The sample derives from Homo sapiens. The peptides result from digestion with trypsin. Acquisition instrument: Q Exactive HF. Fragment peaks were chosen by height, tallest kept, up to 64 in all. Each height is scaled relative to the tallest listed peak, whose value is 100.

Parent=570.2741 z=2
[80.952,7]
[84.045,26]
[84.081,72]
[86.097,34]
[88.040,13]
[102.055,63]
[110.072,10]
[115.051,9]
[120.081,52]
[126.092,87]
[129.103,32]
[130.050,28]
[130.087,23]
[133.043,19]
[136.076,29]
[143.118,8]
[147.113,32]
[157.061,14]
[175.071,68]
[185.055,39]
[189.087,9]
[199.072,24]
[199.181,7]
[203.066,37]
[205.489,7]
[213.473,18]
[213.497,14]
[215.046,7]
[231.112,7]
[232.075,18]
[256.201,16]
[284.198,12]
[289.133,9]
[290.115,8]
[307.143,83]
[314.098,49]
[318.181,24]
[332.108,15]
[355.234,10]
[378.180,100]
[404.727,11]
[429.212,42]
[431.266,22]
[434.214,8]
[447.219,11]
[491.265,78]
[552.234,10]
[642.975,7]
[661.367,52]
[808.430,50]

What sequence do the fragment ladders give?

Charge 2+ and m/z 570.2741 put the neutral mass of the precursor at 1138.534 Da.

y-ion series, C-terminus onward, starting at 19.018 (water plus a proton):
y1 147.113: +128.095 = K
y2 307.143: +160.030 = C(+57.02)
y3 378.180: +71.037 = A
y4 491.265: +113.085 = L/I
y ion 661.367: +170.102 = a gap consistent with A + V, or G + L/I
y ion 808.430: +147.063 = F
Remaining mass between the last y ion and MH+: 331.11 = a stretch that the mass alone does not identify

b-ion series, N-terminus onward, starting at 1.007 (a proton):
b2 203.066: +202.059 = a gap consistent with A + M, or D + S
b3 332.108: +129.042 = E

Sequence with mass gaps: <202.059>EF<170.102>LAC(cam)K. L is written for L/I.

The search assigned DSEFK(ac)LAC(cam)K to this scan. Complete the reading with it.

- DS: calculated 202.059, observed 202.059
- K(ac): calculated 170.106, observed 170.102
Calculated mass 1138.533 Da; observed 1138.534 Da.

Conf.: 0.99
Fragment ions: 84.045 -> immonium E-H2O | 84.081 -> immonium K-NH3 | 86.097 -> immonium L/I | 88.040 -> a1 | 102.055 -> immonium E | 120.081 -> immonium F | 126.092 -> immonium K(ac)-NH3 | 129.103 -> y1-H2O | 130.087 -> y1-NH3 | 133.043 -> immonium C(cam) | 143.118 -> immonium K(ac) | 147.113 -> y1 | 175.071 -> a2 | 185.055 -> b2-H2O | 203.066 -> b2 | 232.075 -> internal-AC(cam) | 256.201 -> internal-K(ac)L-CO | 284.198 -> internal-K(ac)L | 289.133 -> y2-H2O | 290.115 -> y2-NH3 | 307.143 -> y2 | 314.098 -> b3-H2O | 318.181 -> internal-FK(ac) | 332.108 -> b3 | 355.234 -> internal-K(ac)LA | 378.180 -> y3 | 404.727 -> y6 2+ | 431.266 -> internal-FK(ac)L | 491.265 -> y4 | 661.367 -> y5 | 808.430 -> y6